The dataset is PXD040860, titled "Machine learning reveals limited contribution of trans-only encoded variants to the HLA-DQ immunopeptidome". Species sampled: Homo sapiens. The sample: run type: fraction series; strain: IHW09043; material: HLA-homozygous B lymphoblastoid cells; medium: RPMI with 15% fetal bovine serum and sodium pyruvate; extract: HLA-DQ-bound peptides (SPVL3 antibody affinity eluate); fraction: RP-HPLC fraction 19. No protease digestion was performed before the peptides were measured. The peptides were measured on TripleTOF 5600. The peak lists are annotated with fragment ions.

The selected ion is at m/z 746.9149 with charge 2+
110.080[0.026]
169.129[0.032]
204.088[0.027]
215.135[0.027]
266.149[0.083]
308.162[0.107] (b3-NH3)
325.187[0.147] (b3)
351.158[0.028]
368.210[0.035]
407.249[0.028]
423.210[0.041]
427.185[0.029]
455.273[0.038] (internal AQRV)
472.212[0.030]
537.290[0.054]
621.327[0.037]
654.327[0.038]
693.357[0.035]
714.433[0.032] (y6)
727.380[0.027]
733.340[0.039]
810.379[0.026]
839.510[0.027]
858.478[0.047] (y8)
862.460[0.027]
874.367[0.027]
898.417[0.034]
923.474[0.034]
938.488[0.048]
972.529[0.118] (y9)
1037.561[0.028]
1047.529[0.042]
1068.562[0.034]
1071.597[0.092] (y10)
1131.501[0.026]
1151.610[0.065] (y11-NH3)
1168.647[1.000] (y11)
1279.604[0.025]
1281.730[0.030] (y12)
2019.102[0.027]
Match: NPLPVNSGQAQRVL - strong
PTMs: none | Theoretical neutral mass: 1491.8158 Da | Share of listed intensity explained: 62% | Bond coverage: 6 of 13 | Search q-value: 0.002 | Protein: Aurora kinase A (AURKA, O14965) | Protein positions: 35-48 | Protein's organism: Homo sapiens | Measured neutral mass: 1491.815 Da | Residues the ladder does not order: N1-P2, S7-G8, Q9-L14